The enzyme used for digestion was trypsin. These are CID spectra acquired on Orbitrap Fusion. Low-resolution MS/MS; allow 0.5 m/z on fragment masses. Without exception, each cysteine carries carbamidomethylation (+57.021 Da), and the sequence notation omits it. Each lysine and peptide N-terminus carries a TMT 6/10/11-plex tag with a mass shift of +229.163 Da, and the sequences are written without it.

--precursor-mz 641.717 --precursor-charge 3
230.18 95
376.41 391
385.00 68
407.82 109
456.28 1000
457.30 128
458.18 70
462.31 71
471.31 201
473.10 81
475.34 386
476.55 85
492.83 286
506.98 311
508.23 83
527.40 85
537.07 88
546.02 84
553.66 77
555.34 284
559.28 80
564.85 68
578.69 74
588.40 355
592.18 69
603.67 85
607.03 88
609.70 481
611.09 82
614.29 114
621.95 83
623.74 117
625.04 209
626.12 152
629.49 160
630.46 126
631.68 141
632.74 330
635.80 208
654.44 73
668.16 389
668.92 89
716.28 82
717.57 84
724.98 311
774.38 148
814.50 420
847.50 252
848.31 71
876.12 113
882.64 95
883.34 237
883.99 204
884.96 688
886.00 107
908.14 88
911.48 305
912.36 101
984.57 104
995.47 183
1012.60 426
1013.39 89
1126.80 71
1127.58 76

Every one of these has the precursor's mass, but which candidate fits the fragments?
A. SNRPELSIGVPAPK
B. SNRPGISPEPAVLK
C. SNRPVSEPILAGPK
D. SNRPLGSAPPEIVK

Option: D; peptide: SNRPLGSAPPEIVK.

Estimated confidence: 99%
What each peak is: 376.41: y1, 407.82: y5 2+, 456.28: y6 2+, 462.31: b7-H2O 2+, 471.31: b7 2+, 475.34: y2, 506.98: b8 2+, 559.28: a3, 588.40: y3, 635.80: prec-H2O 3+, 717.57: y4, 724.98: b12 2+, 774.38: b13 2+, 814.50: y5, 911.48: y6, 912.36: y6 isotope, 1012.60: b8, 1126.80: y9